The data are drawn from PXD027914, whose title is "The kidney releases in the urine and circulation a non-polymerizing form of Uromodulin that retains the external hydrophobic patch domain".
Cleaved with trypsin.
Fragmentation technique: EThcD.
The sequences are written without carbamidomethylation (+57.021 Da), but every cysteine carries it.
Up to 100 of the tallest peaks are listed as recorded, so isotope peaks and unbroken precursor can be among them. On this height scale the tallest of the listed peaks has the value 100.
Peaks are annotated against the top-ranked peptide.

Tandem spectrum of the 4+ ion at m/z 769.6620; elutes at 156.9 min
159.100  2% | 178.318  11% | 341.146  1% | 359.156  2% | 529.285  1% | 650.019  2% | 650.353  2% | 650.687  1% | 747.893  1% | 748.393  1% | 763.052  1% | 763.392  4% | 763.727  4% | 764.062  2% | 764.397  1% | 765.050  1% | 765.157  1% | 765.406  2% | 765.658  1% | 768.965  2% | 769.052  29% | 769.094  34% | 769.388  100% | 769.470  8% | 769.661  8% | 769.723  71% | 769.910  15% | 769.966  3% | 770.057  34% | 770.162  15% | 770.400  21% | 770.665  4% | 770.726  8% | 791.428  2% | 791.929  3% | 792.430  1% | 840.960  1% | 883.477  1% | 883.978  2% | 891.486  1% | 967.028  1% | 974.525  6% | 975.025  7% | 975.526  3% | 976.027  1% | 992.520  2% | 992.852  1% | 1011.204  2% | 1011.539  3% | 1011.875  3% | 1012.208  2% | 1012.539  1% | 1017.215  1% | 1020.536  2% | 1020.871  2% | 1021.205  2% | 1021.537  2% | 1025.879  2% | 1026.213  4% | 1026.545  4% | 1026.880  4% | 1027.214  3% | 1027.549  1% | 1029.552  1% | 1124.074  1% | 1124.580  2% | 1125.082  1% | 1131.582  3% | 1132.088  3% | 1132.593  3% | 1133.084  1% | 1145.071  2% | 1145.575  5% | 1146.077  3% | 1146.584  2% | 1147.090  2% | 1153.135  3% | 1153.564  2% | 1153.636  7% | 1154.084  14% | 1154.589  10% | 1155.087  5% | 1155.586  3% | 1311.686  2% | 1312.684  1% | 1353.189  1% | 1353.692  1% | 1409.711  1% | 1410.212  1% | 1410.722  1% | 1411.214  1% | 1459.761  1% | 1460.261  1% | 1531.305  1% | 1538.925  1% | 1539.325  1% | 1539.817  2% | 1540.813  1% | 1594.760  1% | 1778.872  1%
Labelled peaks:
y14²⁺ 791.428
y15²⁺ 840.960
y16²⁺ 891.486
z1 159.100
z16²⁺ 883.477
z18²⁺ 992.520
z26²⁺ 1409.711
b14²⁺ 747.893
c12 1311.686
c27²⁺ 1459.761
b21-NH3²⁺ 1124.074
p-H2O⁴⁺ 765.157
p-NH3⁴⁺ 765.406
p⁴⁺ 769.661
p³⁺ 1025.879
b14²⁺+i 748.393
p-NH3⁴⁺+i 765.658
p⁴⁺+i 769.910
p⁴⁺+2i 770.162
y14²⁺+i 791.929
y14²⁺+2i 792.430
z16²⁺+i 883.978
p³⁺+i 1026.213
p³⁺+2i 1026.545
p³⁺+3i 1026.880
b21-NH3²⁺+i 1124.580
b21-NH3²⁺+2i 1125.082
c12+i 1312.684
z26²⁺+i 1410.212
z26²⁺+2i 1410.722
z26²⁺+3i 1411.214
c27²⁺+i 1460.261
Top candidate: KLNMGSQFLGAFTVGDQLLWGAAEPLRR
Confidence: about even
Next best: KLNMGSQFIGAFTVGDQLLWGAAEPLRR, about even
The sequence fits with Ile and with Leu.